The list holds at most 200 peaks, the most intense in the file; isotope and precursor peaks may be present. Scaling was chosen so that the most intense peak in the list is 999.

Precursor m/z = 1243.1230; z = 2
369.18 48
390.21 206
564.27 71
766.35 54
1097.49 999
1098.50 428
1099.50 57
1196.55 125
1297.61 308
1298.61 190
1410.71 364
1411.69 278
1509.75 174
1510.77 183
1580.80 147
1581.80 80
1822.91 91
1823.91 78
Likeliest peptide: YLGETVNQAVITVPAYFNDSQR
Confidence: 90%
Mods: none; Calculated monoisotopic mass: 2484.2285 Da; Precursor mass error: +1.2 ppm; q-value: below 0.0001; Protein: Chaperone protein DnaK (dnaK, G9FI63); Residues whose order the peaks leave open: Y1-T5, N7-Q8, P14-Y16, F17-D19, S20-R22
Annotated peaks: y3 390.21 | y6 766.35 | y9 1097.49 | y10 1196.55 | y11 1297.61 | y12 1410.71 | y13 1509.75 | y14 1580.80 | y16 1822.91 | b5 564.27 | y9 isotope 1098.50 | y9 2nd isotope 1099.50 | y11 isotope 1298.61 | y13 isotope 1510.77 | y14 isotope 1581.80 | y16 isotope 1823.91

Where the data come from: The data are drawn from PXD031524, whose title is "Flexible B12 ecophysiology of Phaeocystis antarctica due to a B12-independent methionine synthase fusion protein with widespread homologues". The sample comes from Phaeocystis antarctica. Cleaved with trypsin. Measurements were performed with Q Exactive as the instrument.